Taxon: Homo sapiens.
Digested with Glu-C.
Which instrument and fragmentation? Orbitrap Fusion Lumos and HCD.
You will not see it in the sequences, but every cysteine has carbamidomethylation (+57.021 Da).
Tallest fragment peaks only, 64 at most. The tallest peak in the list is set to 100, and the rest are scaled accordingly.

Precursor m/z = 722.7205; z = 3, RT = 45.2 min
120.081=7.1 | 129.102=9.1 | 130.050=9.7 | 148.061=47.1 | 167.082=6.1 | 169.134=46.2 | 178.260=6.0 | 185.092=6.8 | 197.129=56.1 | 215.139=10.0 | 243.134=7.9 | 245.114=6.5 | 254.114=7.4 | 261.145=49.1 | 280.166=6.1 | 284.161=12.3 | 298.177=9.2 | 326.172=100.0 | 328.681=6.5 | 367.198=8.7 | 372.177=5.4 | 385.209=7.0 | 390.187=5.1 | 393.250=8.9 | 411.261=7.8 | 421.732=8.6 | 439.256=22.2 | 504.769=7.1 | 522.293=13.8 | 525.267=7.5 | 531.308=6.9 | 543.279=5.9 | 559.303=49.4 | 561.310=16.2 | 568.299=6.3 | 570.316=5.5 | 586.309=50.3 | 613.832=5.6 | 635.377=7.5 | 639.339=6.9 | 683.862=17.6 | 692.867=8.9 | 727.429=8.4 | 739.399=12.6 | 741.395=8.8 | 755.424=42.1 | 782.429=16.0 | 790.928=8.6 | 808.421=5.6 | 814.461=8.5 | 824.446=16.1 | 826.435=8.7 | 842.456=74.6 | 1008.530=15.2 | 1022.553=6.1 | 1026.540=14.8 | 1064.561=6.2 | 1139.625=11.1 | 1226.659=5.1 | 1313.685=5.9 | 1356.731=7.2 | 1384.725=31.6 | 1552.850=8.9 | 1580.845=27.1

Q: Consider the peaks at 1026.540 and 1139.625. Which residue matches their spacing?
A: The match is leucine or isoleucine (L/I): gap 113.085, residue mass 113.084.

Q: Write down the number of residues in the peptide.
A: Its length is 21 residues.

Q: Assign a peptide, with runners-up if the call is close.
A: MRSALPVSPSISSAPVPVEIE
Posterior probability: 99%

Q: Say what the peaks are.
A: int PVE 326.172; b8 842.456; int PV 197.129; y5 586.309; b5 559.303; y2 261.145; y1 148.061; int PV-CO 169.134; b7 755.424; b14 1384.725; b16 1580.845; int PVEI 439.256; b14-H2O(2+) 683.862; b11-H2O(2+) 561.310; b8-H2O 824.446; y7 782.429; b10-H2O 1008.530; b10 1026.540; int PVPVE 522.293; int PVS 284.161; b11 1139.625; y1-H2O 130.050; int PSI 298.177; a16 1552.850; int PVPV 393.250; b14(2+) 692.867; b15(2+) 741.395; b16(2+) 790.928; b8(2+) 421.732; a8 814.461; a7 727.429; y2-H2O 243.134; int PVPVEI 635.377; a14 1356.731; b10-H2O(2+) 504.769; int SPSI 385.209; a5 531.308; int SP 185.092; b6(2+) 328.681; y5-H2O 568.299; int PSI-H2O 280.166; int SP-H2O 167.082; int PSISSA 543.279; b13 1313.685; b12(2+) 613.832; b11(2+) 570.316; y3-H2O 372.177; y3 390.187; b12 1226.659

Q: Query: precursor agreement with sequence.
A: Theory gives m/z 722.7207; the error is then -0.2 ppm.